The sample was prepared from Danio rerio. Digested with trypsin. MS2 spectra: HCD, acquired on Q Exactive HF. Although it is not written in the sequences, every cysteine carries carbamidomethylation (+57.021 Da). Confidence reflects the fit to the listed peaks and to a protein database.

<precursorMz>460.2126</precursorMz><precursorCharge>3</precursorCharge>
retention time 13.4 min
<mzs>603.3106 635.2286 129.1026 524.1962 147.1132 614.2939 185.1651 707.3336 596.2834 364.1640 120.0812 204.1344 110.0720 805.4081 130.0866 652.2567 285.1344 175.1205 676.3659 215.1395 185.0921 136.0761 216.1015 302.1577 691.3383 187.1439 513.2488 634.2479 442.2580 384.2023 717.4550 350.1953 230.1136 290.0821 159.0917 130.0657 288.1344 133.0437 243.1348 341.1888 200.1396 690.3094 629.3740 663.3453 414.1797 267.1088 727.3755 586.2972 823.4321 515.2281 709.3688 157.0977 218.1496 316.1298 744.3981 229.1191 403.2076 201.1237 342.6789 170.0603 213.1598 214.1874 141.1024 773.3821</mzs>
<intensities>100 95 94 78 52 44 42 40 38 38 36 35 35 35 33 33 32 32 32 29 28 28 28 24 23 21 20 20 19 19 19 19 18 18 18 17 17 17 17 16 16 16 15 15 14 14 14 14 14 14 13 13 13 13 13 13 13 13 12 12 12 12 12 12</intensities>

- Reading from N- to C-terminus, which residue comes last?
  Lysine, K.

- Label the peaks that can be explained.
  147.1132 (y1), 204.1344 (y2), 364.1640 (y3), 524.1962 (y4), 652.2567 (y5), 384.2023 (b3), 513.2488 (b4), 614.2939 (b5), 727.3755 (b6), 129.1026 (y1-H2O), 130.0866 (y1-NH3), 635.2286 (y5-NH3), 596.2834 (b5-H2O), 709.3688 (b6-H2O), 586.2972 (a5), 414.1797 (int FHE), 515.2281 (int FHET), 110.0720 (immonium H), 120.0812 (immonium F), 133.0437 (immonium C(cam))

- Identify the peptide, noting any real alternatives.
  VFHETLQCCGK
Estimated confidence: confident, 99%